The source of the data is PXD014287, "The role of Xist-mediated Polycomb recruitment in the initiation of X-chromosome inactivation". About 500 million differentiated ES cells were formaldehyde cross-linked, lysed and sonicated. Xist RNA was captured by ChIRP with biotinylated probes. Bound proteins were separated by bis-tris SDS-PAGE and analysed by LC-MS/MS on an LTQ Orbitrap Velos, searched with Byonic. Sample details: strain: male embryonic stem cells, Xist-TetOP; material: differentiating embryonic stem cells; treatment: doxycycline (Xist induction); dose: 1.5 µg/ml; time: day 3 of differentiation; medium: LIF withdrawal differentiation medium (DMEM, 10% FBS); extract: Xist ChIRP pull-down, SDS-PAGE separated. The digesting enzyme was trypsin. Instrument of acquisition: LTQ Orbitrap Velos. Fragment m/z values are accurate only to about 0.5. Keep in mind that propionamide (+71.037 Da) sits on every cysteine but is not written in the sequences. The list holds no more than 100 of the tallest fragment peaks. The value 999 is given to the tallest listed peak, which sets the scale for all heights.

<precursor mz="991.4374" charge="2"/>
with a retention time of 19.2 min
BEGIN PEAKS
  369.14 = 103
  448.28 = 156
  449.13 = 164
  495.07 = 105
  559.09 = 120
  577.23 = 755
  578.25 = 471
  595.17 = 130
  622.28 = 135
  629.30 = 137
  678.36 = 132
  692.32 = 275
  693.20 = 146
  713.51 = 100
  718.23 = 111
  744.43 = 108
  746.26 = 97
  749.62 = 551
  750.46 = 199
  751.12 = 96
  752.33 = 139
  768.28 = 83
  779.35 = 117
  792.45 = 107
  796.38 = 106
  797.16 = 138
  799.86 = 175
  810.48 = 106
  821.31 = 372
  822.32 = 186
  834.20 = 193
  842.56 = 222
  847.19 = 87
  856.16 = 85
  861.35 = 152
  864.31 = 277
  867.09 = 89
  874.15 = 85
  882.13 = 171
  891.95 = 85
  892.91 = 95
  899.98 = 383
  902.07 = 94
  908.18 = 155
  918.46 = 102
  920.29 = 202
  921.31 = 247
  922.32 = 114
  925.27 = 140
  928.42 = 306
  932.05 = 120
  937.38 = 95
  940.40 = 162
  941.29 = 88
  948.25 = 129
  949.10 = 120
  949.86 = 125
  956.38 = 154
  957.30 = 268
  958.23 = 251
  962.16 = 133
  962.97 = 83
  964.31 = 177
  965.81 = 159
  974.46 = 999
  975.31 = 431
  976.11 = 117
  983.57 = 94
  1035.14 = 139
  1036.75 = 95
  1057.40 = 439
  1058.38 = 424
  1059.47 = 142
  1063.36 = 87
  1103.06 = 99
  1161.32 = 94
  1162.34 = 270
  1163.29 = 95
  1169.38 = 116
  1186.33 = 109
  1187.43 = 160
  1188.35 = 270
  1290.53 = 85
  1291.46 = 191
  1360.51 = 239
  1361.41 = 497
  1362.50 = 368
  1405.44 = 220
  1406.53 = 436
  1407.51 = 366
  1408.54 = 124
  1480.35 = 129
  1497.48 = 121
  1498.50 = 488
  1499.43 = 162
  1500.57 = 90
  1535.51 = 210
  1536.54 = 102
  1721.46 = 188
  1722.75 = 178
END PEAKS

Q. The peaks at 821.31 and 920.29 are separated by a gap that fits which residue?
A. The gap is 98.98, which matches valine (V), residue mass 99.07.

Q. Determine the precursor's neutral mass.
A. M = (m/z − 1.00728) × 2 = 1980.860 Da.

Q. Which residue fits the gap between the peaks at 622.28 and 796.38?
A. Between the peaks lies a gap of 174.10, matching cysteine (C) with propionamide, for which the residue mass is 174.05.

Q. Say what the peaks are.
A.
448.28,y4
577.23,y5 +E
692.32,y6 +D
821.31,y7 +E
920.29,y8 +V
1057.40,y9 +H
1186.33,y10 +E
1360.51,y11 +C
1497.48,y12 +H
749.62,y12^2
842.56,y14^2 +SV
622.28,b6
796.38,b7 +C
1290.53,b11
369.14,b4-NH3
779.35,b7-NH3
768.28,a7 or b13^2
693.20,y6 M+1
822.32,y7 M+1

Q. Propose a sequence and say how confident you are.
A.
  ALNSVHCEHVEDEGESR	secure

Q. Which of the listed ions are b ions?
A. b6, b7 and b11.

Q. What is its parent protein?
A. Acetyl-CoA carboxylase 1 (Acaca, Q5SWU9), residues 1762 to 1778.

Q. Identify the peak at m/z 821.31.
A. The identity of the m/z 821.31 peak is y7: the last 7 residues (EDEGESR), charge 1+.